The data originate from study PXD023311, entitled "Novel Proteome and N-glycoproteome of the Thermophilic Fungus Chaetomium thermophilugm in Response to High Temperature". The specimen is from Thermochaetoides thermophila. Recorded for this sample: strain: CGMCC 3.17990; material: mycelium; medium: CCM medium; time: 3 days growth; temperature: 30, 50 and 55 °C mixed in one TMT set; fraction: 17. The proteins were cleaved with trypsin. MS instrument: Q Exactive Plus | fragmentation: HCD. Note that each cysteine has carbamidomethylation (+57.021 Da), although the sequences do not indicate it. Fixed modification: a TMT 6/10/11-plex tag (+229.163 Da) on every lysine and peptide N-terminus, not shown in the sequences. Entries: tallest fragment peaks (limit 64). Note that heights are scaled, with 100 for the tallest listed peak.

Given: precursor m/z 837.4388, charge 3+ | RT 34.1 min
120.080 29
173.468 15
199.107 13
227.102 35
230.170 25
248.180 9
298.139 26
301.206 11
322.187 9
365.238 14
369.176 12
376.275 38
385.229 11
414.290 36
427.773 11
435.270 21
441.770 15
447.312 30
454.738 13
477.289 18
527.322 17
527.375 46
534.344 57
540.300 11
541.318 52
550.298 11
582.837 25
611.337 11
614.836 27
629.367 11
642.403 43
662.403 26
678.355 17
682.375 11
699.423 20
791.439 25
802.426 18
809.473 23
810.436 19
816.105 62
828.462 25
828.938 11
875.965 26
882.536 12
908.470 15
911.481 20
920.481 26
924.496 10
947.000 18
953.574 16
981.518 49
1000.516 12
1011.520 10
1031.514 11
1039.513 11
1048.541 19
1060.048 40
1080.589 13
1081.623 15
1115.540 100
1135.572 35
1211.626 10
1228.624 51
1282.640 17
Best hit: RPQSAIAQM(ox)FSQELQDIFR - 0.99
Mass error: -0.2 ppm; Species: Chaetomium thermophilum; Measured neutral mass: 2509.295 Da
Peak identities: imm(F) = 120.080, intact tag = 230.170, y2 = 322.187, b5^2 = 385.229, y3 = 435.270, b6^2 = 441.770, b7^2 = 477.289, b8^2 = 541.318, y4 = 550.298, b9^2 = 614.836, y5 = 678.355, y6 = 791.439, p-CH4SO^3 = 816.105, b6 = 882.536, b14-NH3^2 = 908.470, y7 = 920.481, b7 = 953.574, y8-NH3 = 1031.514, y8 = 1048.541, b8 = 1081.623, y9 = 1135.572, y10 = 1282.640